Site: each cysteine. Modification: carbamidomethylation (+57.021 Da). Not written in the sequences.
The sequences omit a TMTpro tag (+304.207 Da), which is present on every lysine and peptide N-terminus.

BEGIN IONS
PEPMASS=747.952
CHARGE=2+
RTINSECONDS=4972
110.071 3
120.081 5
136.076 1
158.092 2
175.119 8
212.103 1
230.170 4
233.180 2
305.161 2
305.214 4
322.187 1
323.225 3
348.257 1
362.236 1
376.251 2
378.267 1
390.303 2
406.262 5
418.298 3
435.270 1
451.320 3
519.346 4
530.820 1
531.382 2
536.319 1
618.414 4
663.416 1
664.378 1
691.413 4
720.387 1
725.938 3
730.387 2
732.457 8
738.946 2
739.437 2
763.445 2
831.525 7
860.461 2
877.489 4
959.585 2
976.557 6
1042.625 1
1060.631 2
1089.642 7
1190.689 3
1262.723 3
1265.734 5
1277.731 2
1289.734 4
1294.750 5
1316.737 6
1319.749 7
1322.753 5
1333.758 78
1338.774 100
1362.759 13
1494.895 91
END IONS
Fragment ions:
- immonium F, 120.081
- y(1)-NH3, 158.092
- y(1), 175.119
- y(2)-NH3, 305.161
- intact tag, 305.214
- y(2), 322.187
- a(1), 378.267
- b(1), 406.262
- y(3), 435.270
- b(2), 519.346
- y(4), 536.319
- b(3), 618.414
- y(5), 664.378
- b(4), 732.457
- p-H2O++, 738.946
- p-NH3++, 739.437
- y(6), 763.445
- b(5), 831.525
- y(7)-NH3, 860.461
- y(7), 877.489
- b(6), 959.585
- y(8), 976.557
- b(7)-H2O, 1042.625
- b(7), 1060.631
- y(9), 1089.642
- p, 1494.895
Likeliest peptide: TIVNVQTLFR - 99%
Modified residues: only the fixed ones | Chemical formula: C62[13C]7H116N16[15N]2O18 | Monoisotopic mass: 1493.8891 Da | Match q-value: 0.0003 | Source protein: Potassium channel subfamily T member 2 (Kcnt2, Q6UVM4) | Residues: 826-835 | Order taken from the database: none

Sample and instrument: The sample under study is from Rattus norvegicus. Experimental condition: material: hippocampus; time: young adult (8 weeks old at start); tmt mix: ethanol gavage and water gavage rats; fraction: 18. Proteins were subjected to digestion with trypsin. Source instrument: Q Exactive HF.